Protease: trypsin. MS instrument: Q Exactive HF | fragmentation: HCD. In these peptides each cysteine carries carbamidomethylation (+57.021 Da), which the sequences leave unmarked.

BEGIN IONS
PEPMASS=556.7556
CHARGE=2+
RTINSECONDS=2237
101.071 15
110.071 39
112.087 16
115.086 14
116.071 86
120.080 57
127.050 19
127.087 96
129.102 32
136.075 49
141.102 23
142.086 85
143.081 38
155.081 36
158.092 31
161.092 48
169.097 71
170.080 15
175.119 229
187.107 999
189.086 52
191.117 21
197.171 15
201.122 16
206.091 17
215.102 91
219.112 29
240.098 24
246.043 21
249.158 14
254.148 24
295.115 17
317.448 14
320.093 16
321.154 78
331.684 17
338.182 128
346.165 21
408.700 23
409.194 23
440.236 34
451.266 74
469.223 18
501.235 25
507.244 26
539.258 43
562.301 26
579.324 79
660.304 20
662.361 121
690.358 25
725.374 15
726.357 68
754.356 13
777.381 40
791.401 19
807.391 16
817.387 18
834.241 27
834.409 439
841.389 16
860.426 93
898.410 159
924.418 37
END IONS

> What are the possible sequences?
1. DVGDM(ox)QLYR 99%

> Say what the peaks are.
187.11 -> a2; 834.41 -> y7-CH4SO; 175.12 -> y1; 898.41 -> y7; 338.18 -> y2; 662.36 -> y5-CH4SO; 215.10 -> b2; 579.32 -> y4; 321.15 -> y2-NH3; 451.27 -> y3; 726.36 -> y5; 136.08 -> imm Y; 158.09 -> y1-NH3; 562.30 -> y4-NH3; 320.09 -> int. GDM(ox); 841.39 -> y6; 112.09 -> imm R-NH3; 101.07 -> imm Q

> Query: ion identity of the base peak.
Assignment for m/z 187.107: a2, i.e. the first 2 residues (DV), charge 1+, minus CO.

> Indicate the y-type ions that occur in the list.
y1, y2, y3, y4, y5, y6 and y7.

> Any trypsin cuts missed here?
None present.